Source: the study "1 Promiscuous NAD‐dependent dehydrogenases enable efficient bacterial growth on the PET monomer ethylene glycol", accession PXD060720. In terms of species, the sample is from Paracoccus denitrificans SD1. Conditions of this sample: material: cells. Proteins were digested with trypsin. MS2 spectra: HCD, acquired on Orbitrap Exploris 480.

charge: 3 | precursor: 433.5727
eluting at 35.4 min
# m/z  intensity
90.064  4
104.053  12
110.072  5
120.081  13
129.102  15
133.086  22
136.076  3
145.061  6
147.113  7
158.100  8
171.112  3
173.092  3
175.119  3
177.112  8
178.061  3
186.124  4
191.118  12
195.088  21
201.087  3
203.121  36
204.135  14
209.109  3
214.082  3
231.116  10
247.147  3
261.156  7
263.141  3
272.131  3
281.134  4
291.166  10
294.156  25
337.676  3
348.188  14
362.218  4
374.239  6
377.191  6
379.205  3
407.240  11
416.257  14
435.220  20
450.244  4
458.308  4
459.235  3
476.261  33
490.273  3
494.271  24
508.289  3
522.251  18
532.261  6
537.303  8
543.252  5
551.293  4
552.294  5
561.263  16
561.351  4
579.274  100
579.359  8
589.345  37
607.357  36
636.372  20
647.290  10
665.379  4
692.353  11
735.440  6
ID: GHVISLIGSSGSGK - 99%
Mods: none
Formula: C55H95N17O19
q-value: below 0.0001
Protein match: Amino acid ABC transporter ATP-binding protein, PAAT family (Pden_3706, A1B8C9)
Residues: 48-61
Protein's organism: Paracoccus denitrificans
Precursor neutral mass: 1297.696 Da
Peaks accounted for: immonium H = 110.072, y1-H2O = 129.102, GS internal = 145.061, y1 = 147.113, IG internal = 171.112, y2-H2O = 186.124, b2 = 195.088, y2 = 204.135, y5-H2O++ = 209.109, y7-H2O++ = 281.134, y3 = 291.166, b3 = 294.156, y8-H2O++ = 337.676, y4 = 348.188, b4 = 407.240, y5 = 435.220, b10++ = 476.261, b5 = 494.271, y6 = 522.251, y7-H2O = 561.263, y7 = 579.274, a6 = 579.359, b6-H2O = 589.345, b6 = 607.357, y8 = 692.353